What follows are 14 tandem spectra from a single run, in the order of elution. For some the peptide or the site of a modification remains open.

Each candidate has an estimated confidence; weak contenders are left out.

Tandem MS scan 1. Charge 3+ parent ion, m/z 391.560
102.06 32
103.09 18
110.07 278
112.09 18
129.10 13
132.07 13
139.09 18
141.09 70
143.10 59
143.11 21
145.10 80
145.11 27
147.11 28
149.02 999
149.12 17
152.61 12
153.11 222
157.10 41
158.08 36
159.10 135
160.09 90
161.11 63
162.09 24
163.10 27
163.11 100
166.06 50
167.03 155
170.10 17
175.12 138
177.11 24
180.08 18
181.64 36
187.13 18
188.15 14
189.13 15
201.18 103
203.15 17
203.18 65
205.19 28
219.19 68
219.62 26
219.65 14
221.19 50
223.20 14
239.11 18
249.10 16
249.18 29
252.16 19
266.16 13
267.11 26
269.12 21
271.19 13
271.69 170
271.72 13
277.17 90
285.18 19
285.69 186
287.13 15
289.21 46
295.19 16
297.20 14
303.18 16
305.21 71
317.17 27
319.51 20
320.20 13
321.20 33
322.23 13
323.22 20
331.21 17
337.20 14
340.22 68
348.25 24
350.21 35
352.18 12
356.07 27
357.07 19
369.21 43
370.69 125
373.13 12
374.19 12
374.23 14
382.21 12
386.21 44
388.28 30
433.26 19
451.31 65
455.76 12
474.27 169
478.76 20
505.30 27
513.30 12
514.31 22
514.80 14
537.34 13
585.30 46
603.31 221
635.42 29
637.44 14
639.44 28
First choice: K[+304.2054]HEGLER
P(correct): 30%
Could also be: [+304.2054]-KHEGLER (confidence 10%)
The site of the modification is ambiguous.
Identified fragments (best match):
mz,ion
102.06,imm. E
110.07,imm. H
112.09,imm. R-17
175.12,y1
277.17,b2-17^2
285.69,b2^2
287.13,y2-17
305.21,tag ion
350.21,b3^2
370.69,y6^2
474.27,y4
585.30,y5-18
603.31,y5

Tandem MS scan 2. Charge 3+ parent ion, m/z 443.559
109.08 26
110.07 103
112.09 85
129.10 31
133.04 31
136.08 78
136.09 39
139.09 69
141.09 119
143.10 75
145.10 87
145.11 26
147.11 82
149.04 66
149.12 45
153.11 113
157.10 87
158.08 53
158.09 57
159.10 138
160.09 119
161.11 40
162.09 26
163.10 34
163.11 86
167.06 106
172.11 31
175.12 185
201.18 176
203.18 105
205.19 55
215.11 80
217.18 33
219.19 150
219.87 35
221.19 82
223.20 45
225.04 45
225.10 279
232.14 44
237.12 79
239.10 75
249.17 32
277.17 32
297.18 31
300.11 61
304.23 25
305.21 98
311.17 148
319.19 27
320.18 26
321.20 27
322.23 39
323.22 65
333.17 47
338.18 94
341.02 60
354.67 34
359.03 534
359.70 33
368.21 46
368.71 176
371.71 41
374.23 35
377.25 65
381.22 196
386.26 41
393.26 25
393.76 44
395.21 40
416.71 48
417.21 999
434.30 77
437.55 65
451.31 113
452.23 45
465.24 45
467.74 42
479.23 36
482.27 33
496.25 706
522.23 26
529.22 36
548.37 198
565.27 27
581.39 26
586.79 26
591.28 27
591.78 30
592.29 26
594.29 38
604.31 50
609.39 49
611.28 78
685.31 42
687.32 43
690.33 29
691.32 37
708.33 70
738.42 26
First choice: [+304.2054]-C[+57.0215]RPN[+0.9840]TYGR
P(correct): 99%
Share of listed intensity explained: 34% | Bond coverage: 7 of 7 | Species: Penaeus vannamei
Identified fragments:
mz,ion
112.09,imm. R-17
133.04,imm. C(cam)
136.08,imm. Y
158.09,y1-17
175.12,y1
215.11,y2-17
232.14,y2
311.17,b2^2
354.67,y6^2
359.70,b3^2
395.21,y3
417.21,b4^2
437.55,precursor-18^3
465.24,b1
467.74,b5^2
479.23,y4-17
496.25,y4
604.31,b2-17
611.28,y5
690.33,y6-18
708.33,y6

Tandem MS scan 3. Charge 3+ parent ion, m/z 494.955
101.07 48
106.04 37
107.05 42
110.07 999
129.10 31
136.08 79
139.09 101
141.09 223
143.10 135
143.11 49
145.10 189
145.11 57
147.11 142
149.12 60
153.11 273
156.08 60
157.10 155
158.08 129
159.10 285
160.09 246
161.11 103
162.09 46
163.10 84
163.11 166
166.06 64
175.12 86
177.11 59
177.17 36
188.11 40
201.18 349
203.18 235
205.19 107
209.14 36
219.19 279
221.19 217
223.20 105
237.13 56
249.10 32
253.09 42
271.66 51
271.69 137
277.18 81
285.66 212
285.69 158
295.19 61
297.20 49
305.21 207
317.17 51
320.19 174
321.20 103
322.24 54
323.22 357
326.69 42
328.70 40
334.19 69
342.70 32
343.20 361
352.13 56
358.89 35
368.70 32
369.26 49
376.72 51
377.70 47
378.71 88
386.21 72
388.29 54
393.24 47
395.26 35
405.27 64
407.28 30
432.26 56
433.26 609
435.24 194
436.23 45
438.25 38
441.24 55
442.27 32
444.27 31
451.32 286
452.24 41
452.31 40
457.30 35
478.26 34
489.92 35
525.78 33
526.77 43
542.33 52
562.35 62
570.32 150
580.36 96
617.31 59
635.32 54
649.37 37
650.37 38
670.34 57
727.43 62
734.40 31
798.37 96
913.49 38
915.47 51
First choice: [+304.2054]-KHDAFEK[+304.2054]
P(correct): 45%
Could also be: K[+304.2054]HDAFEK[+304.2054] (confidence 30%)
The site of the modification is ambiguous.
Identified fragments (best match):
mz,ion
110.07,imm. H
277.18,b2-17^2
285.69,b2^2
334.19,b3-18^2
343.20,b3^2
378.71,b4^2
451.32,y1
525.78,y6^2
562.35,y2-18
580.36,y2
727.43,y3
913.49,y5

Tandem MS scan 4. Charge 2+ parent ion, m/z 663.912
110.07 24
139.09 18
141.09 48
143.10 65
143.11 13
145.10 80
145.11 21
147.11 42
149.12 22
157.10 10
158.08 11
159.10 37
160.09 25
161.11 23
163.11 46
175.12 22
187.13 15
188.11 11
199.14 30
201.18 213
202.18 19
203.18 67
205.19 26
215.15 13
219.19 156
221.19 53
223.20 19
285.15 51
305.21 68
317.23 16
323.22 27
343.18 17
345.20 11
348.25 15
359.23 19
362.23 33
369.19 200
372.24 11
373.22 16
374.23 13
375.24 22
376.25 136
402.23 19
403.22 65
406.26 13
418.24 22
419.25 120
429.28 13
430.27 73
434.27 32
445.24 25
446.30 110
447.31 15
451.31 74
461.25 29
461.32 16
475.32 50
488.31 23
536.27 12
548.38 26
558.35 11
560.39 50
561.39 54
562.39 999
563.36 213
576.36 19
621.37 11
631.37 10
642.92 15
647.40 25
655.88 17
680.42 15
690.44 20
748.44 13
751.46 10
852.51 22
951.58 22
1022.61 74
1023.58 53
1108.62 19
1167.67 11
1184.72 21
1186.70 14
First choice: [+304.2054]-AVTATQK[+304.2054]
P(correct): 75%
Identified fragments:
mz,ion
348.25,a1
376.25,b1
418.24,y5-17^2
451.31,y1
475.32,b2
548.38,a3
558.35,b3-18
576.36,b3
647.40,b4
680.42,y3
748.44,b5
751.46,y4
852.51,y5
951.58,y6

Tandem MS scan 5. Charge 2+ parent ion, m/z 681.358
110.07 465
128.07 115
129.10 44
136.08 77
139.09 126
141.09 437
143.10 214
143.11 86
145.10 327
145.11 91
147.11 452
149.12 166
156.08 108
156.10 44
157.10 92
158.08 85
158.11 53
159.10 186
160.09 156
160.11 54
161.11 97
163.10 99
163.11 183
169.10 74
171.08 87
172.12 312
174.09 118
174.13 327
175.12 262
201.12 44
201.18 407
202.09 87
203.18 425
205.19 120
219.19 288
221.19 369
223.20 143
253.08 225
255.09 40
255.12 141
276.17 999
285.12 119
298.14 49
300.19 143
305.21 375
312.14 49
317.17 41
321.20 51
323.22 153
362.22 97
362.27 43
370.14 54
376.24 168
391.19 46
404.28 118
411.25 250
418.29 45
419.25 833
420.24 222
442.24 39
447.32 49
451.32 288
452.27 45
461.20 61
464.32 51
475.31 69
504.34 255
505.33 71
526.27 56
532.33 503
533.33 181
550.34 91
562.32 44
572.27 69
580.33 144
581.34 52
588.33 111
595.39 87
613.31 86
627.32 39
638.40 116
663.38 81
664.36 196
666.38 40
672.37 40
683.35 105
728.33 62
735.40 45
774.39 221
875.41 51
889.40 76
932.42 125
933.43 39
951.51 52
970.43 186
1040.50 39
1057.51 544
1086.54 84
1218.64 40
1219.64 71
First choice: [+304.2054]-PADFHVDTR
P(correct): 65%
Identified fragments:
mz,ion
110.07,imm. H
175.12,y1
276.17,y2
391.19,y3
588.33,b3
627.32,y5
735.40,b4
774.39,y6
889.40,y7
1086.54,b7

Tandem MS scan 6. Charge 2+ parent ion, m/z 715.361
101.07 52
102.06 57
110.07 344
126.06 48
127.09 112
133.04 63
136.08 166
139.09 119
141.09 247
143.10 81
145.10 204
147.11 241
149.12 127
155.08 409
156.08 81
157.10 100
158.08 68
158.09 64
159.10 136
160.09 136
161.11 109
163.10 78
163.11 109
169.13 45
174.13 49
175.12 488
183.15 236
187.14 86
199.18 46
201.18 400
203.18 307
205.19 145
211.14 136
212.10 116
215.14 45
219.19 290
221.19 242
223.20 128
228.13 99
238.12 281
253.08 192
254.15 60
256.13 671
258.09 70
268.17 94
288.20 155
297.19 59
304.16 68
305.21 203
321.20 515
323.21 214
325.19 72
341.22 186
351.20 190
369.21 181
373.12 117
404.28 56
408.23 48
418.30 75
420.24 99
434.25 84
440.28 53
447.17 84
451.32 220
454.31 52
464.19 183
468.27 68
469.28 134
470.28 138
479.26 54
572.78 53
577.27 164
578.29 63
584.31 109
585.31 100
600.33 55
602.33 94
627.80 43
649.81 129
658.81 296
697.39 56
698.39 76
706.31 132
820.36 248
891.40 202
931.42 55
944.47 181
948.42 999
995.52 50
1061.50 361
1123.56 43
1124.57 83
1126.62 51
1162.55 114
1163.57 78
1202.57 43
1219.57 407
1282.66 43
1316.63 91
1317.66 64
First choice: IPGTLGANEIC[+57.0215]ER
P(correct): 99%
Share of listed intensity explained: 41% | Bond coverage: 12 of 12
Identified fragments:
mz,ion
102.06,imm. E
133.04,imm. C(cam)
158.09,y1-17
175.12,y1
183.15,a2
211.14,b2
238.12,internal-PGT-18
256.13,internal-PGT
268.17,b3
304.16,y2
341.22,a4
351.20,b4-18
369.21,b4
447.17,y3-17
464.19,y3
572.78,y10-18^2
577.27,y4
649.81,y12-18^2
658.81,y12^2
706.31,y5
820.36,y6
891.40,y7
948.42,y8
1061.50,y9
1162.55,y10
1219.57,y11
1316.63,y12

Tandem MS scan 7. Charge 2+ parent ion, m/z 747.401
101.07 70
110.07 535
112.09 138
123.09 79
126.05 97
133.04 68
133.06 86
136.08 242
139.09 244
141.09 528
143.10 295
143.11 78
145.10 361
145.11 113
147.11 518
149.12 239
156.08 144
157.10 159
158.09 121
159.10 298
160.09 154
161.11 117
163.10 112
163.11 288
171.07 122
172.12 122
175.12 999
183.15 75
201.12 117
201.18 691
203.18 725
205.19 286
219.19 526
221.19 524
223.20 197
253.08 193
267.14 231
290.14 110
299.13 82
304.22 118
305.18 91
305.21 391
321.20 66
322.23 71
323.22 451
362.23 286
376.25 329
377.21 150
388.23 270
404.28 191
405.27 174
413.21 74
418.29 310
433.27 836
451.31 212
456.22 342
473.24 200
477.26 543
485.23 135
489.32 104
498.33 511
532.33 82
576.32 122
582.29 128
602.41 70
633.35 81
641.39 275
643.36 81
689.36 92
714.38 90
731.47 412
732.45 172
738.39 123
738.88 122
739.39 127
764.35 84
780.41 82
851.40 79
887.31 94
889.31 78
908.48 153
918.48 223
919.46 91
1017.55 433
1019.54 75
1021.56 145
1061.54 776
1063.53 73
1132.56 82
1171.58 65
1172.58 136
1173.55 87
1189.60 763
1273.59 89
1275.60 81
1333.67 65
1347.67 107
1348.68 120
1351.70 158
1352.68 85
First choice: [+304.2054]-GDVGFAGLP[+15.9949]GQR
P(correct): 70%
Identified fragments:
mz,ion
101.07,imm. Q
112.09,imm. R-17
158.09,y1-17
175.12,y1
305.21,tag ion
362.23,b1
456.22,y4-17
473.24,y4
477.26,b2
576.32,b3
633.35,b4
643.36,y6
714.38,y7
738.39,precursor-18^2
738.88,precursor-17^2
780.41,b5
908.48,b7
918.48,y9
1017.55,y10
1021.56,b8
1132.56,y11

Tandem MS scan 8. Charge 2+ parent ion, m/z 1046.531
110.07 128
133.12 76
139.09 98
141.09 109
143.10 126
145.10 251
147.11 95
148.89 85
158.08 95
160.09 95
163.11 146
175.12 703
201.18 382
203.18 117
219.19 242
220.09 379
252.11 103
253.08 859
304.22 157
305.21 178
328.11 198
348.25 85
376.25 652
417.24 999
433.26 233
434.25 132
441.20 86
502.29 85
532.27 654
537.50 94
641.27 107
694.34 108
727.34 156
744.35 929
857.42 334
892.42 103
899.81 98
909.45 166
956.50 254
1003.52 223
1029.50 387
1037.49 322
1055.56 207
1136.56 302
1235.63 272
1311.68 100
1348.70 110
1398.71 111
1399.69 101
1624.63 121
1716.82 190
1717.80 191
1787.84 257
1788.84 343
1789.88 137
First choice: [+304.2054]-AGSC[+71.0371]SQQVVIPDDLER
P(correct): 75%
Identified fragments:
mz,ion
175.12,y1
305.21,tag ion
328.11,internal-PDD
348.25,a1
376.25,b1
417.24,y3
433.26,b2
502.29,b3-18
532.27,y4
694.34,b4
727.34,y6-17
744.35,y6
857.42,y7
892.42,b6-17
909.45,b6
956.50,y8
1037.49,b7
1055.56,y9
1136.56,b8
1235.63,b9
1311.68,y11
1348.70,b10
1398.71,y12
1716.82,y15

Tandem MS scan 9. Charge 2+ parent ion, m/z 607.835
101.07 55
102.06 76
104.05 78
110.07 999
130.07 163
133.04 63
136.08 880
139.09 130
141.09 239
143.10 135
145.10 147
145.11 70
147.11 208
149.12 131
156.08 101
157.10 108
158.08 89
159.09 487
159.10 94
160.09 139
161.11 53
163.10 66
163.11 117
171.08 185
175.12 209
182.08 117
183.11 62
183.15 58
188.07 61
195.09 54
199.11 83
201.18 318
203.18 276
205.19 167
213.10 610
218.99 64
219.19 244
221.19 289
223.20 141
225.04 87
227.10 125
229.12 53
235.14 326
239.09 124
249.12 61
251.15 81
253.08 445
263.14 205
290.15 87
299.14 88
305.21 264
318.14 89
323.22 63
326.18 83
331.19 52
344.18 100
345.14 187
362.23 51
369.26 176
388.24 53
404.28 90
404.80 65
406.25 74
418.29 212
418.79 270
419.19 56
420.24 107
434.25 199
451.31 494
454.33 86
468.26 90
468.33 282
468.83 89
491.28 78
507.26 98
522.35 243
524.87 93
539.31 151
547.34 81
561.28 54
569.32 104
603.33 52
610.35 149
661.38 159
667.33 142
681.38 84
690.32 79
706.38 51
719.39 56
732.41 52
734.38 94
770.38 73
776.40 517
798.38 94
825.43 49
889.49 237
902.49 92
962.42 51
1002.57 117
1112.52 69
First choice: [+304.2054]-EINDILHG
P(correct): 98%
Share of listed intensity explained: 21% | Bond coverage: 6 of 7 | Species: Penaeus vannamei
Identified fragments:
mz,ion
102.06,imm. E
110.07,imm. H
195.09,y2-18
213.10,y2
326.18,y3
406.25,a1
434.25,b1
547.34,b2
661.38,b3
776.40,b4
889.49,b5
1002.57,b6

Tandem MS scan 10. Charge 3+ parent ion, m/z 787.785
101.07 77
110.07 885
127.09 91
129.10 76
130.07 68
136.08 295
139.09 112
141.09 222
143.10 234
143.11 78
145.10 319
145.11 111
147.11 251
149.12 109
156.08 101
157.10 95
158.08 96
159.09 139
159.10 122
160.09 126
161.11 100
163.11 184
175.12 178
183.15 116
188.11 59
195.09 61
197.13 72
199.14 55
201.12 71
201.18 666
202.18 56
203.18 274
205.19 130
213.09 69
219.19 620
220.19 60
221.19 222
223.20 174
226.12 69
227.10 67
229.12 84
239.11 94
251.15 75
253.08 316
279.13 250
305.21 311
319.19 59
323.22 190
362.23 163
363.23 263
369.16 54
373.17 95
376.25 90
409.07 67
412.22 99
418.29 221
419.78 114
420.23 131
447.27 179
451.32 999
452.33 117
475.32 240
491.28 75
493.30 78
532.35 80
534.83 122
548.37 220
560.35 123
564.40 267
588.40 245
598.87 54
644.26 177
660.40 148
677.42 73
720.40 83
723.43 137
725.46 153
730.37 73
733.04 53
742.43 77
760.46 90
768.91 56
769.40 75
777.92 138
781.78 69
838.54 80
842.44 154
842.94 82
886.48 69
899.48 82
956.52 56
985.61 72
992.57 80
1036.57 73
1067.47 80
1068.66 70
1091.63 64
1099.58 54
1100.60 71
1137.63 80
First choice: [+304.2054]-GLIHLFTHTDDEIIK[+304.2054] at M+1
P(correct): 99%
Share of listed intensity explained: 31% | Bond coverage: 13 of 14 | Species: Penaeus vannamei
Identified fragments:
mz,ion
110.07,imm. H
305.21,tag ion
362.23,b1
363.23,b4^2
419.78,b5^2
451.32,y1
475.32,b2
534.83,b7-18^2
564.40,y2
588.40,b3
720.40,b10^2
725.46,b4
768.91,b11-18^2
777.92,b11^2
781.78,precursor-17^3
838.54,b5
842.44,b12^2
985.61,b6
1036.57,y6
1068.66,b7-18
1137.63,y7

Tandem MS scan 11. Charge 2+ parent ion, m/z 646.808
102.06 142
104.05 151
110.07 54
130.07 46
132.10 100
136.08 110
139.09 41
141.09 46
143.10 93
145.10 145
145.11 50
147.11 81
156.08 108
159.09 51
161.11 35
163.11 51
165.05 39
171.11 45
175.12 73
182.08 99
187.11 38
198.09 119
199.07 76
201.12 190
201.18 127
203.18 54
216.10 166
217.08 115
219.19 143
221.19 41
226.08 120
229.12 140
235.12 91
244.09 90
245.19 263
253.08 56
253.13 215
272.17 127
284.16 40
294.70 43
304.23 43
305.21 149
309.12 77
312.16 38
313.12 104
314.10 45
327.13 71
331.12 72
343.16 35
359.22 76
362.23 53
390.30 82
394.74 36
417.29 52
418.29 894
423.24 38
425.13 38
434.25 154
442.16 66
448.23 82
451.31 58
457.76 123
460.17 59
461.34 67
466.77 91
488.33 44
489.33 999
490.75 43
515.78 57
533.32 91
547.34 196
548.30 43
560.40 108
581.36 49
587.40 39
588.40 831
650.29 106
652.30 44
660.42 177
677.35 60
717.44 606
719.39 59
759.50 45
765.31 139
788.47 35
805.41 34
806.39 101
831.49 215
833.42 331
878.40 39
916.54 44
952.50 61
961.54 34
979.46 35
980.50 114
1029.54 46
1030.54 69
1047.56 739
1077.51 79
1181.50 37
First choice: [+304.2054]-LDDANFMY
P(correct): 98%
Share of listed intensity explained: 18% | Bond coverage: 6 of 7 | Species: Penaeus vannamei
Identified fragments:
mz,ion
104.05,imm. M
136.08,imm. Y
182.08,y1
305.21,tag ion
313.12,y2
390.30,a1
418.29,b1
533.32,b2
719.39,b4
833.42,b5
952.50,a6
980.50,b6

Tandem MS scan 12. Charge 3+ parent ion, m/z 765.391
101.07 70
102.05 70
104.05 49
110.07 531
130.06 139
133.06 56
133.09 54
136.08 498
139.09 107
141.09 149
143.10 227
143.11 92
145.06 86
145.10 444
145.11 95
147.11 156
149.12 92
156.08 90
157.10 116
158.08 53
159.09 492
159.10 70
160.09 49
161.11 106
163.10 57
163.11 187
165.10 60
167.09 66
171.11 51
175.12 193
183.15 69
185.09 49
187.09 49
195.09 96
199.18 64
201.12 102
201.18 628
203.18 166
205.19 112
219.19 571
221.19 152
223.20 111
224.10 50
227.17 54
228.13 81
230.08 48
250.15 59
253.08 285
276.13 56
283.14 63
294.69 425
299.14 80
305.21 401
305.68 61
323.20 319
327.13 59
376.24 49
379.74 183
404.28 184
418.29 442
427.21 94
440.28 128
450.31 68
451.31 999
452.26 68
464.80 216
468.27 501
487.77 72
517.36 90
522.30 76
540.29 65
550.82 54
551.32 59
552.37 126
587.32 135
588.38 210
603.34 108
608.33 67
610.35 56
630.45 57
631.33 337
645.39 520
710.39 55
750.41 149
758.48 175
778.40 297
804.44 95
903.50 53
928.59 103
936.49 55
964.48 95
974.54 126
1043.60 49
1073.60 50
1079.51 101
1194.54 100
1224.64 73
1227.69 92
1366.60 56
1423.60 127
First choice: [+304.2054]-YYFWDDGN[+0.9840]GLLGHK[+304.2054]
P(correct): 99%
Share of listed intensity explained: 49% | Bond coverage: 13 of 13 | Species: Penaeus vannamei
Identified fragments:
mz,ion
110.07,imm. H
136.08,imm. Y
159.09,imm. W
171.11,internal-GL
199.18,internal-LL-28
227.17,internal-LL
230.08,internal-GN[+0.9840]G
294.69,y2^2
305.21,tag ion
323.20,y3^2
379.74,y4^2
440.28,a1
451.31,y1
464.80,y6^2
468.27,b1
522.30,y7^2
550.82,y8^2
551.32,y8^2+i
588.38,y2
603.34,a2
608.33,y9^2
631.33,b2
645.39,y3
750.41,a3
758.48,y4
778.40,b3
928.59,y6
936.49,a4
964.48,b4
1043.60,y7
1079.51,b5
1194.54,b6
1423.60,b9

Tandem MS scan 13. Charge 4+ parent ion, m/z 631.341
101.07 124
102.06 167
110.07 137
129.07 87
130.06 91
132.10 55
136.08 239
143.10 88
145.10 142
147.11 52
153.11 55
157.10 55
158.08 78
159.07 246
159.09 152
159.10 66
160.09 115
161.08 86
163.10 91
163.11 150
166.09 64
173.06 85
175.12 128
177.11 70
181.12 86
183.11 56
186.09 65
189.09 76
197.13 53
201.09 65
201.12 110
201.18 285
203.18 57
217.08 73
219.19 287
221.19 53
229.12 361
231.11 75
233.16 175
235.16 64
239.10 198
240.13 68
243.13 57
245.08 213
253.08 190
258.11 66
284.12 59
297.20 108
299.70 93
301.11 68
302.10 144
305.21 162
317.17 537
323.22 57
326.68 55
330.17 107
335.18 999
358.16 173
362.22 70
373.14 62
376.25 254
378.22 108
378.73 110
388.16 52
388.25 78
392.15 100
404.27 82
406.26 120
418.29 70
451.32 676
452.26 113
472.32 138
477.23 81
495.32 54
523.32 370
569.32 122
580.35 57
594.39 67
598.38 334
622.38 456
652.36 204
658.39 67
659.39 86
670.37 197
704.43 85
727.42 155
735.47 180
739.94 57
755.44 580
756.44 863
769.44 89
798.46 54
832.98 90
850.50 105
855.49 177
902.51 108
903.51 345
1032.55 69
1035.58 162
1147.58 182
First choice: [+304.2054]-AFVIDGQFAN[+0.9840]GEIGAEFK[+304.2054]
P(correct): 75%
Could also be: [+304.2054]-AFVIDGQFANGEIGAEFK[+304.2054] at M+1 (confidence 15%)
Either deamidation, or the instrument picked a heavier isotope.
Species: Penaeus vannamei
Identified fragments (best match):
mz,ion
101.07,imm. Q
102.06,imm. E
258.11,internal-GAE
299.70,y2^2
301.11,internal-DGQ
302.10,internal-N[+0.9840]GE
373.14,internal-AN[+0.9840]GE
376.25,b1
451.32,y1
495.32,a2
523.32,b2
594.39,a3
598.38,y2
622.38,b3
727.42,y3
735.47,b4
798.46,y4
850.50,b5
855.49,y5
1035.58,b7

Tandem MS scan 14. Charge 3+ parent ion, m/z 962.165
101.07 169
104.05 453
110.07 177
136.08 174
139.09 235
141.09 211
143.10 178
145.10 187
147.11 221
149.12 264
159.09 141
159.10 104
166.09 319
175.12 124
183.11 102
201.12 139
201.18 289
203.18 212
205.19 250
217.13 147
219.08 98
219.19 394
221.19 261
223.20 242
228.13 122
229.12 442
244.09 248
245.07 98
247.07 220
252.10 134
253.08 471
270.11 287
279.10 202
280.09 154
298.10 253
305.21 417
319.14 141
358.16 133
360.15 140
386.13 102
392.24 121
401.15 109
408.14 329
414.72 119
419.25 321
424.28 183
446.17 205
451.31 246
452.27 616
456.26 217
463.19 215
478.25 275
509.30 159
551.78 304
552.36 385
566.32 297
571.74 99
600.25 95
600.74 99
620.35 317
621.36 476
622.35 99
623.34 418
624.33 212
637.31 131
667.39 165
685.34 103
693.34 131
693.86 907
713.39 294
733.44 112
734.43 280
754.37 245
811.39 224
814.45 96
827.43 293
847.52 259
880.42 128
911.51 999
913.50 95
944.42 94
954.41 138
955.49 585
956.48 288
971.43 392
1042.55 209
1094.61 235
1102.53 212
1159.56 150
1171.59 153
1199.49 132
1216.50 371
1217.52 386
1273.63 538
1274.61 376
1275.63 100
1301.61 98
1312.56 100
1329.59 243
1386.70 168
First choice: [+304.2054]-NFFNQFGNIVEVEMPFDK[+304.2054]T
P(correct): 99%
Share of listed intensity explained: 27% | Bond coverage: 14 of 18 | Species: Penaeus vannamei
Identified fragments:
mz,ion
101.07,imm. Q
104.05,imm. M
305.21,tag ion
319.14,internal-FGN
360.15,internal-VEM
419.25,b1
456.26,y5^2
552.36,y2
566.32,b2
667.39,y3
713.39,b3
814.45,y4
827.43,b4
911.51,y5
955.49,b5
956.48,precursor-17^3
1042.55,y6
1159.56,b7
1171.59,y7
1273.63,b8
1386.70,b9

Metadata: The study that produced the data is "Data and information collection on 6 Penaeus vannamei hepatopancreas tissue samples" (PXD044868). The biological material was derived from Penaeus vannamei. Sample details: material: hepatopancreas; treatment: white spot syndrome virus infection; time: 12 h post infection. Peptides were produced with trypsin as the protease. MS used: Q Exactive HF.